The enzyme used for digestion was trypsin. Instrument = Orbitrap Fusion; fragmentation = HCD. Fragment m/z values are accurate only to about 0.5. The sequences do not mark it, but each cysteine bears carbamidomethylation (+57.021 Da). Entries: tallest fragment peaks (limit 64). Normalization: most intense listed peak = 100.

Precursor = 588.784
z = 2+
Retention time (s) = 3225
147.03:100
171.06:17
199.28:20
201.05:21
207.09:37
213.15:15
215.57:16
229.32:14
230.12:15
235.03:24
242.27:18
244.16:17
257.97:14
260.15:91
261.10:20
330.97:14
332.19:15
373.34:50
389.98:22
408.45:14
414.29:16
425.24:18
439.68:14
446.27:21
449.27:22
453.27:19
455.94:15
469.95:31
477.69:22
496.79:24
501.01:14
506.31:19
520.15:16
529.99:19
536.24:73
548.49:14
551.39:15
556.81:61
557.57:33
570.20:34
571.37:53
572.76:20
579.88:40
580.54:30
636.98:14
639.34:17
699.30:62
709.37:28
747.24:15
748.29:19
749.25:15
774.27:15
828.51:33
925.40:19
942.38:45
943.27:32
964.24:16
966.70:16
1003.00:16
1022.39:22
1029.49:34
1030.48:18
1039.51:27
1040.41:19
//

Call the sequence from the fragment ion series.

The precursor ion (m/z 588.784, charge 2+) has a neutral mass of 1175.553 Da.

The y-ion series, read from the C-terminus, with a start of 19.018 (water plus a proton):
y1 147.03: +128.01 = K/Q
y2 260.15: +113.12 = L/I
y3 373.34: +113.19 = L/I
y4 536.24: +162.90 = Y
y5 699.30: +163.06 = Y
y6 828.51: +129.21 = E
y7 942.38: +113.87 = N
y8 1029.49: +87.11 = S
From the last y ion up to MH+: 147.07 = possibly F, or M(+15.99)

These steps get as far as [gap 147.07]SNEYYLL(K/Q), leaving the gaps open. L is written for L/I.

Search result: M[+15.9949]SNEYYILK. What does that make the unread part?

Gap 147.07 -> M[+15.9949] (147.035)
Its calculated mass is 1175.553 Da, and the precursor gives 1175.553.

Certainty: confident, 99%
Labelled peaks:
- y(1), 147.03
- a(2), 207.09
- b(2), 235.03
- y(2), 260.15
- b(3)-18, 330.97
- y(3), 373.34
- y(4), 536.24
- p-18^2, 579.88
- y(5), 699.30
- y(6), 828.51
- y(7)-17, 925.40
- y(7), 942.38
- y(7) M+1, 943.27
- y(8), 1029.49